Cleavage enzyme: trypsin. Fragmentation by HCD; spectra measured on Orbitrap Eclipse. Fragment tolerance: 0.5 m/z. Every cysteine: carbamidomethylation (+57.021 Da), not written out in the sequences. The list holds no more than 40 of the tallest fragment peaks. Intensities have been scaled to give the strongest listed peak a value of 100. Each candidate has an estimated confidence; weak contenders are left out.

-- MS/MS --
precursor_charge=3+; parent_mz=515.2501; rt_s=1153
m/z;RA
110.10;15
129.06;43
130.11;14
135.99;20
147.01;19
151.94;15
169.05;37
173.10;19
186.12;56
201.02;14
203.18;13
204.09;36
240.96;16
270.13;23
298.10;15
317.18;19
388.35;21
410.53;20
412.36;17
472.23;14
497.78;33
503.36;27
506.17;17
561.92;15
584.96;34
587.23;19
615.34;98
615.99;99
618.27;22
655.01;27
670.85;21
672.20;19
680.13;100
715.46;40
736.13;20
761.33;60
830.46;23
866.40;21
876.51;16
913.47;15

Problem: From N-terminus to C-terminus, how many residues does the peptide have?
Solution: 15 residues in total.

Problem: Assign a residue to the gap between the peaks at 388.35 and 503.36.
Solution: Here the gap is 115.01, a match for aspartate (D) with its residue mass of 115.03.

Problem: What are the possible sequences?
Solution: {"GQEPSRGDVDDALGK": "confident"}

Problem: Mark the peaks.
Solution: 680.13: y13++ | 615.34: y12++ | 186.12: b2 or y2-H2O | 129.06: y1-H2O | 169.05: b2-NH3 | 204.09: y2 | 503.36: y5 | 618.27: y6 | 670.85: b13++ or y13-H2O++ | 388.35: y4 | 147.01: y1 | 317.18: y3 | 298.10: b3-NH3

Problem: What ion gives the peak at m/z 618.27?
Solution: Assignment for m/z 618.27: y6, i.e. the last 6 residues (DDALGK), charge 1+.